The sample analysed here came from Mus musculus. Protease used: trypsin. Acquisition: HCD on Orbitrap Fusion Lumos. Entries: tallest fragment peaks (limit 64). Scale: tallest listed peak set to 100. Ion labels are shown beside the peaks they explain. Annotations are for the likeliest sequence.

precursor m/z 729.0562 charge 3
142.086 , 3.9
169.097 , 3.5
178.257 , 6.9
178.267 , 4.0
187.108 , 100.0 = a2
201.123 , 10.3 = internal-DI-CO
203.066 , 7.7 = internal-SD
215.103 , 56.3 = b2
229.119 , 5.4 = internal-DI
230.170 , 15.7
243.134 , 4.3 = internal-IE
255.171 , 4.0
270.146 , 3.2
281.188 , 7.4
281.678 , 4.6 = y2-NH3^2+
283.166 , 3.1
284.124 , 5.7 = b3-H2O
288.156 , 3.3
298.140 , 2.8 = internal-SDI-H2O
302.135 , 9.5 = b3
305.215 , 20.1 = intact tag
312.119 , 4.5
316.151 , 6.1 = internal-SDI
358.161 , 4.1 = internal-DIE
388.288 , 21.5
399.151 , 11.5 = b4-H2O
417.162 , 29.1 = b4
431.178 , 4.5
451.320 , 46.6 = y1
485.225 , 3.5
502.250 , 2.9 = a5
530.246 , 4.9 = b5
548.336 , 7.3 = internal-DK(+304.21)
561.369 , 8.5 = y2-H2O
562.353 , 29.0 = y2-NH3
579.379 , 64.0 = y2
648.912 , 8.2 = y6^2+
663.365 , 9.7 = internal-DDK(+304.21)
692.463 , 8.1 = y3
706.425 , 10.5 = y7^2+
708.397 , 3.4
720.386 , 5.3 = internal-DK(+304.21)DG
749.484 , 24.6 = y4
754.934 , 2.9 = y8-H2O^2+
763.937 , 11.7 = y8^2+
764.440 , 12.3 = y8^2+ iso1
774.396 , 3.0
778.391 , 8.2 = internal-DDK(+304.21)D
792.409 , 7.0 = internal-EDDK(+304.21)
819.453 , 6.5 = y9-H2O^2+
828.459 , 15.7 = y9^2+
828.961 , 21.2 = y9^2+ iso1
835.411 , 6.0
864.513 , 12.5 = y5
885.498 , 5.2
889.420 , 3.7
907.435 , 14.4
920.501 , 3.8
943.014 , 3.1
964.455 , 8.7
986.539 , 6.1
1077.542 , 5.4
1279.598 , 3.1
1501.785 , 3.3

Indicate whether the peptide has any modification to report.
Yes. Present: a TMTpro tag on K9 and a TMTpro tag on K14.

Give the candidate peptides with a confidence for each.
DVSDIEDDK(+304.21)DGIQK(+304.21)
Reliability: high

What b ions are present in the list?
b2, b3, b4 and b5.